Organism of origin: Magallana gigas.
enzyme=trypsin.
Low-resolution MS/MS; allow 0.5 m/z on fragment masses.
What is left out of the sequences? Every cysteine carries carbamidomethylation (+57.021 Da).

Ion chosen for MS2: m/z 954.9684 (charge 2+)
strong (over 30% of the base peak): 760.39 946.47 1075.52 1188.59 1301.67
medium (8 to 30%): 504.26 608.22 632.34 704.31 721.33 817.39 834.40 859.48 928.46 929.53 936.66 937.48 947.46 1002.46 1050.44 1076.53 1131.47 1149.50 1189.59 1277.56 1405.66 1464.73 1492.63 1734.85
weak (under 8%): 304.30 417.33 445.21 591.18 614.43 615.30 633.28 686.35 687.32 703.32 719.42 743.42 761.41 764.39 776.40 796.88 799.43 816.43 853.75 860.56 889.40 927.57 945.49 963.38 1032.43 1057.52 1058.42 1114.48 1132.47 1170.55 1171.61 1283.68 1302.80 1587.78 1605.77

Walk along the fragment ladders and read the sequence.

The precursor at m/z 954.9684, charge 2+, has a neutral mass of 1907.922 Da.

The y series is read from the C-terminus and starts from water plus a proton (19.018):
y2 304.30: +285.28 = maybe E + R, or V + W; order not shown
y3 417.33: +113.03 = L/I
y4 504.26: +86.93 = S
y5 632.34: +128.08 = K/Q
y6 760.39: +128.05 = K/Q
y7 859.48: +99.09 = V
y8 946.47: +86.99 = S
y9 1075.52: +129.05 = E
y10 1188.59: +113.07 = L/I
y11 1301.67: +113.08 = L/I
y12 1464.73: +163.06 = Y
Step from the final y ion to the whole peptide (MH+): 444.20 = a stretch of undetermined residues

b series, N-terminal residue first, counted from a proton (1.007):
b ion 445.21: +444.20 = a stretch of undetermined residues
b ion 608.22: +163.01 = Y
b ion 721.33: +113.11 = L/I
b ion 834.40: +113.07 = L/I
b ion 963.38: +128.98 = E
b ion 1050.44: +87.06 = S
b ion 1149.50: +99.06 = V
b ion 1277.56: +128.06 = K/Q
b ion 1405.66: +128.10 = K/Q
b ion 1492.63: +86.97 = S
b ion 1605.77: +113.14 = L/I
b ion 1734.85: +129.08 = E
Subtracting water and the last b ion from MH+: 156.07 = R

Combined: <gap 444.20>YLLESV(K/Q)(K/Q)SLER. These steps give only the mass of each gap. Any L could be I.

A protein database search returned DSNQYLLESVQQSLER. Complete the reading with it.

444.20 Da is DSNQ, whose residues add up to 444.160.
Peptide mass: 1907.922 Da (calculated).

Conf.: 0.99
Annotation: 946.47 y8, 1075.52 y9, 760.39 y6, 1188.59 y10, 1301.67 y11, 632.34 y5, 1131.47 b10-H2O, 834.40 b7, 504.26 y4, 859.48 y7, 721.33 b6, 928.46 y8-H2O, 1405.66 b12, 1464.73 y12, 817.39 b7-NH3, 947.46 y8+i, 608.22 b5, 1149.50 b10, 1189.59 y10+i, 704.31 b6-NH3, 1050.44 b9, 1076.53 y9+i, 1734.85 b15, 1492.63 b13, 929.53 y8-H2O+i, 1277.56 b11, 703.32 b6-H2O, 761.41 y6+i, 963.38 b8, 816.43 b7-H2O, 945.49 b8-H2O, 1057.52 y9-H2O, 417.33 y3, 743.42 y6-NH3, 1587.78 b14-H2O, 1170.55 y10-H2O, 633.28 y5+i, 1302.80 y11+i, 1032.43 b9-H2O, 591.18 b5-NH3, 860.56 y7+i, 445.21 b4, 614.43 y5-H2O, 615.30 y5-NH3, 796.88 y13^2, 1605.77 b14, 1283.68 y11-H2O, 304.30 y2